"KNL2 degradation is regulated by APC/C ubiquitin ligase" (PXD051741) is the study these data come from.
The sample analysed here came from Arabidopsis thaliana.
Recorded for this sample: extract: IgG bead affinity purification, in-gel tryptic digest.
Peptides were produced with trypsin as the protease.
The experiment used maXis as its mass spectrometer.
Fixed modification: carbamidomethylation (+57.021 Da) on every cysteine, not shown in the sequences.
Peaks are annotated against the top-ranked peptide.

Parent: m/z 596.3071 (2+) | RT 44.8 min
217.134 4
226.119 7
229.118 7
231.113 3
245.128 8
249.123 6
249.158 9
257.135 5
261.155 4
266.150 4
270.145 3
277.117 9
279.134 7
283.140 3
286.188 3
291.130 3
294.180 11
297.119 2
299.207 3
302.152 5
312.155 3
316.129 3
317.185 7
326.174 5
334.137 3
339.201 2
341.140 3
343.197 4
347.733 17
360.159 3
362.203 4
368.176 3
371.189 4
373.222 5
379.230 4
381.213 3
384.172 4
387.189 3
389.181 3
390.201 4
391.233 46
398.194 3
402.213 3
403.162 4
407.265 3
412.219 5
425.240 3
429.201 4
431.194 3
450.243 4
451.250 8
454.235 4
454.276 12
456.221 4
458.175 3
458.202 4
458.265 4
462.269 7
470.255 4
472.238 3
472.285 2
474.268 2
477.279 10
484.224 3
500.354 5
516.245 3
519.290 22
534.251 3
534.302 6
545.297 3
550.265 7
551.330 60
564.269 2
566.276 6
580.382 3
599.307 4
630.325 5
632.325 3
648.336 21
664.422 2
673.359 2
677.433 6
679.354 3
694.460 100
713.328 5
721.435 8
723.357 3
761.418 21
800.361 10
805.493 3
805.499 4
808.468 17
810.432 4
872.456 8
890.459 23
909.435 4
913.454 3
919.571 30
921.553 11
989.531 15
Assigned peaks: 294.18 = y2+; 391.23 = y3+; 462.27 = y4+; 519.29 = y5+; 648.34 = y6+; 761.42 = y7+; 381.21 = y7++; 890.46 = y8+; 989.53 = y9+; 302.15 = b3+; 431.19 = b4+; 373.22 = y3-H2O+; 630.33 = y6-H2O+; 872.46 = y8-H2O+; 226.12 = internal-GAP; 360.16 = internal-MVE; 371.19 = internal-LEGA
Top candidate: AMVELEGAPFK (confidence 99%)
Modifications: none | Chemical formula: C54H86N12O16S | Matched intensity: 27% | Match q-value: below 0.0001 | Observed mass: 1190.600 Da | Residues the ladder does not order: A1-M2, F10-K11